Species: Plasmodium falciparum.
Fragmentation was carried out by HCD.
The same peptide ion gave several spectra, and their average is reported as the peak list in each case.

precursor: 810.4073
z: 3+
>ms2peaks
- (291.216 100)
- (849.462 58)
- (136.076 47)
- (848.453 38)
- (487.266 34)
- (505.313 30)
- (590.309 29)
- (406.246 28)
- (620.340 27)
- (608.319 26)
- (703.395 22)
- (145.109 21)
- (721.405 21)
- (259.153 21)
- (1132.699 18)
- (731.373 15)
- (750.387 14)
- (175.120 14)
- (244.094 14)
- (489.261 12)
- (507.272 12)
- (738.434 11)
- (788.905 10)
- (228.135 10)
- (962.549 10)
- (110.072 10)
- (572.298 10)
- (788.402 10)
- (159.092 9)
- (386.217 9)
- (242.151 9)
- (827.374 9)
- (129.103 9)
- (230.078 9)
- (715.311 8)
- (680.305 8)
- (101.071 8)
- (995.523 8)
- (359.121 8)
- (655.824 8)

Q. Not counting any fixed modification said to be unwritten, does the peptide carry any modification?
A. Yes: an iTRAQ 4-plex tag on the N-terminus and an iTRAQ 4-plex tag on K18.

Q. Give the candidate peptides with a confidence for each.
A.
#1 [+144.1021]-NFTTLQLNEDNFVEDVDK[+144.1021] [99%]

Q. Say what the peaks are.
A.
291.216	y1
406.246	y2
505.313	y3
620.340	y4
848.453	y6
995.523	y7
259.153	b1
507.272	b3
608.319	b4
721.405	b5
849.462	b6
962.549	b7
731.373	y5-18
489.261	b3-18
590.309	b4-18
703.395	b5-18
228.135	internal LN
230.078	internal DN
242.151	internal LQ
244.094	internal NE
359.121	internal NED
101.071	Imm-Q
145.109	intact tag

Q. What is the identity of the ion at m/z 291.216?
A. At m/z 291.216: y1, corresponding to the last residue (K), charge 1+.

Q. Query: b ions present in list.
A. b1, b3, b4, b5, b6 and b7.

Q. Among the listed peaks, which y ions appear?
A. y1, y2, y3, y4, y6 and y7.